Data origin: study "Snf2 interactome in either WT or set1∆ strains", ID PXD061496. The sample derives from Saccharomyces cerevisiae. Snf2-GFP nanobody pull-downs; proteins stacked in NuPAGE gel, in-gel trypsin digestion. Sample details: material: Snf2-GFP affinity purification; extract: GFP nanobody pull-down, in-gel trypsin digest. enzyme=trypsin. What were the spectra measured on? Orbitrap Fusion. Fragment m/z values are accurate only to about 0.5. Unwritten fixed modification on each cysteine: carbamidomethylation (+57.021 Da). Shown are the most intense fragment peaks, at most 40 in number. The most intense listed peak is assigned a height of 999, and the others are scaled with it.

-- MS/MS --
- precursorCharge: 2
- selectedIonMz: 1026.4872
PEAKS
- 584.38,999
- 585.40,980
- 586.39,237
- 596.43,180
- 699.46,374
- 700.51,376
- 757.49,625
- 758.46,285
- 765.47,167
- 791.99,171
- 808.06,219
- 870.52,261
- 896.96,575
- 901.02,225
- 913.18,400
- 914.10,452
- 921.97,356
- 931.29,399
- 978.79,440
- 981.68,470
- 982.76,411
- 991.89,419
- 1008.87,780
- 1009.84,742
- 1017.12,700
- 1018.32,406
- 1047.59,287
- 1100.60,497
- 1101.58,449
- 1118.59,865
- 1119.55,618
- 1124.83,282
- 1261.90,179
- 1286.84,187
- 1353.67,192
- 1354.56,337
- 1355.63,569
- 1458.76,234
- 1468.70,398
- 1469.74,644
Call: FLYGDGNGKGDNDN(+0.98)GLGPLK
Reliability: 70%
Measured neutral mass: 2050.960 Da
Peaks accounted for: 584.38 y6; 596.43 b5; 699.46 y7; 700.51 y14^2+; 1100.60 y11; 1353.67 b13; 1468.70 b14